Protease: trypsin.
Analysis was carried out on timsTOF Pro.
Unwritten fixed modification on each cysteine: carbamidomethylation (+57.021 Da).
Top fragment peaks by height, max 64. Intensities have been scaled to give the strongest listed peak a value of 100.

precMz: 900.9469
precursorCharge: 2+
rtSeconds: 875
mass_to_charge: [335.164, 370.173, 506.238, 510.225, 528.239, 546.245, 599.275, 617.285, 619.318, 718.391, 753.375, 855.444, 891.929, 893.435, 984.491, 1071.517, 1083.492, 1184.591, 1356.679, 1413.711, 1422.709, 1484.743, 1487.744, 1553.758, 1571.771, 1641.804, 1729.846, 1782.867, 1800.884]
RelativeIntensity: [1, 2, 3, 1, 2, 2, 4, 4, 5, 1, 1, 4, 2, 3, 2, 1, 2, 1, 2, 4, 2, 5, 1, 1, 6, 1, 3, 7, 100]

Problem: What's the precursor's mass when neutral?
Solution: 1799.879 Da, found by subtracting 1.00728 from the m/z and multiplying the difference by 2.

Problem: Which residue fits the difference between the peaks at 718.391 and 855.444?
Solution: Gap 137.053: histidine (H), residue mass 137.059.

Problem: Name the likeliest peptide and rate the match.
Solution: ASASAGTALSEHVLGNGMK (0.99)

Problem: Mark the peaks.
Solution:
* 1800.884 = p+
* 1571.771 = y16+
* 1484.743 = y15+
* 619.318 = y6+
* 599.275 = b8-H2O+
* 855.444 = y8+
* 1413.711 = y14+
* 617.285 = b8+
* 506.238 = y5+
* 1729.846 = y18+
* 1356.679 = y13+
* 891.929 = p-H2O++
* 528.239 = b7-H2O+
* 984.491 = y9+
* 546.245 = b7+
* 1083.492 = b12+
* 370.173 = b5-H2O+
* 718.391 = y7+
* 1071.517 = y10+
* 1553.758 = y16-H2O+
* 1184.591 = y11+
* 753.375 = b17-H2O++

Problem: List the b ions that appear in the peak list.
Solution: b7, b8 and b12.

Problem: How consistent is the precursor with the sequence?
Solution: Against the calculated m/z of 900.9491, the error is -2.4 ppm.

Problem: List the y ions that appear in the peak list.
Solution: y5, y6, y7, y8, y9, y10, y11, y13, y14, y15, y16 and y18.

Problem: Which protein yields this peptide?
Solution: Peptidase M16 domain protein (Amuc_1312, B2URQ1), residues 425 to 443.